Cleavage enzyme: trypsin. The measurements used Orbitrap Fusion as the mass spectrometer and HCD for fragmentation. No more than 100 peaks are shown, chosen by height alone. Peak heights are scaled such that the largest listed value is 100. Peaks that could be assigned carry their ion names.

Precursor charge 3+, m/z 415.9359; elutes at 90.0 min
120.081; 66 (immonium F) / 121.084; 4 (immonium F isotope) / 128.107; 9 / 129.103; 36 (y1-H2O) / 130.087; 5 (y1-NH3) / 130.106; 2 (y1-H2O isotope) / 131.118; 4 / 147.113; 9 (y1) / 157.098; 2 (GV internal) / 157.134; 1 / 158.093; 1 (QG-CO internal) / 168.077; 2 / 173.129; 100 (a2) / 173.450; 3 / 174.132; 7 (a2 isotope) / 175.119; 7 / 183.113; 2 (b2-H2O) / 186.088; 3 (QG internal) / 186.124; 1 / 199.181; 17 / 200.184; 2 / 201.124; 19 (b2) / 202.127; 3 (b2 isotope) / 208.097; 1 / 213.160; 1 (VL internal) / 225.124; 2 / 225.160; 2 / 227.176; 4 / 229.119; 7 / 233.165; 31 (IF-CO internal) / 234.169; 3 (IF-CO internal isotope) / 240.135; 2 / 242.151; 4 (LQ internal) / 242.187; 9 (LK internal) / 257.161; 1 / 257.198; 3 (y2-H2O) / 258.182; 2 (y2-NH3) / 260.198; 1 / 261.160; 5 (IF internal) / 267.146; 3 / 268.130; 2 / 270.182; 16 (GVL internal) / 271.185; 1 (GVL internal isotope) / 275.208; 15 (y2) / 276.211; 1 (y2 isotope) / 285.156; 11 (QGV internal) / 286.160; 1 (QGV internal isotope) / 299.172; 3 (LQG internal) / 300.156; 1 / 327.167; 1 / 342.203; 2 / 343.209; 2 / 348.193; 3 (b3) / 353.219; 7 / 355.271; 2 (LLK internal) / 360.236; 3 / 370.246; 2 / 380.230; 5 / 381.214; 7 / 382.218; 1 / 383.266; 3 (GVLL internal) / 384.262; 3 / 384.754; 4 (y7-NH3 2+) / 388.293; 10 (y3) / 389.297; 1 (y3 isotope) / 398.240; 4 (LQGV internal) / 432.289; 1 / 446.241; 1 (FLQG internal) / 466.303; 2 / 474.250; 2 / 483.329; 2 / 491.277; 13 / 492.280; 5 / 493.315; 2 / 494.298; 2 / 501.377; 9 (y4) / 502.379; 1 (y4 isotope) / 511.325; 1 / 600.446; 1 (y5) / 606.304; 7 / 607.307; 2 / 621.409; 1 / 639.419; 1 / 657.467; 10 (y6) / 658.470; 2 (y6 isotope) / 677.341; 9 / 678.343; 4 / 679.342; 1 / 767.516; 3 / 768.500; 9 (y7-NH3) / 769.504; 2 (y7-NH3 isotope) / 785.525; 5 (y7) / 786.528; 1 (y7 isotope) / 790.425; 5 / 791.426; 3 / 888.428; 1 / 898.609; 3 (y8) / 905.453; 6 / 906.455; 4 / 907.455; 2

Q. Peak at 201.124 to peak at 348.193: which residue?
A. The residue mass of phenylalanine (F) is 147.068, which matches the gap of 147.069.

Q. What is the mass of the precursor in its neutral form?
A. The value is 1244.786 Da, the product of (m/z − 1.00728) and 3.

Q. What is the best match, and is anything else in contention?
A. SIFLQGVLLKK (secure)
Likely co-fragmented peptide: LLIDLADMGKR [z=3] - y1 175.12, b2 227.18, y3 360.24, y4 491.28, y5 606.30, y6 677.34, y7 790.43, y8 905.45